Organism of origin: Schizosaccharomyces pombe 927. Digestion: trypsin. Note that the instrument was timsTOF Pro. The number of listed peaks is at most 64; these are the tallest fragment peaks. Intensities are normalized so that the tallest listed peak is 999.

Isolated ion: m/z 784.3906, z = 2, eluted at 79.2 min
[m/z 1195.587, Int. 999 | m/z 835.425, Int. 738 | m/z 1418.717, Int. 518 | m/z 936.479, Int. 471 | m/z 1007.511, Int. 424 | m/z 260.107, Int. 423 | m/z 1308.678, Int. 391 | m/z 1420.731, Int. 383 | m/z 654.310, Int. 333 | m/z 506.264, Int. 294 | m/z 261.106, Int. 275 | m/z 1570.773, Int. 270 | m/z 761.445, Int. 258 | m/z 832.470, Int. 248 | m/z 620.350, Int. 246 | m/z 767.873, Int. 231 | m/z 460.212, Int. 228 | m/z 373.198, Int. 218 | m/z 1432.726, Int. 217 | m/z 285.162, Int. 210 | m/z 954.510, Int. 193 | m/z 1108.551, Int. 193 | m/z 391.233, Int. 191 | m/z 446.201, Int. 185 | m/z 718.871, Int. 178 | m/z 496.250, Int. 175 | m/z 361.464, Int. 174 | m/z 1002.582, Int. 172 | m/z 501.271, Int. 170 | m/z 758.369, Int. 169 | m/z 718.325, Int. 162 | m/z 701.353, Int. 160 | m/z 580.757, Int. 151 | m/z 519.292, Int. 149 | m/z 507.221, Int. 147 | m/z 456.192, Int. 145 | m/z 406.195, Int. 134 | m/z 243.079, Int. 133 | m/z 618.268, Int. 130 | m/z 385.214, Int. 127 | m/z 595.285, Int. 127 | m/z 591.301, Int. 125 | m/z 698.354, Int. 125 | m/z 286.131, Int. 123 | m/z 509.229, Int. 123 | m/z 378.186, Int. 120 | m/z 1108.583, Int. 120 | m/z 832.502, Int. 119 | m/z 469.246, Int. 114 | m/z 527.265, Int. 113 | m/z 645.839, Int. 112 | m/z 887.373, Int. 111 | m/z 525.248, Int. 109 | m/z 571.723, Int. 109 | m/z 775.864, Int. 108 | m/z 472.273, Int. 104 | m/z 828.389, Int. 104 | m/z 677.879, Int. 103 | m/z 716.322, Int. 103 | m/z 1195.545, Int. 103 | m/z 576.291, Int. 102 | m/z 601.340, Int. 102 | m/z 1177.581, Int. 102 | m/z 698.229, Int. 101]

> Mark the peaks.
y3 (391.233); y4 (506.264); y7 (835.425); y8 (936.479); y9 (1007.511); y10 (1108.551); y11 (1195.587); y12 (1308.678); y13++ (718.871); b2 (260.107); y5-H2O (601.340); y11-H2O (1177.581); y12-H2O++ (645.839); y13-H2O (1418.717); b2-NH3 (243.079); b7-NH3 (716.322)

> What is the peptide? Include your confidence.
MQLSTATSELDMLK
Probability: 0.99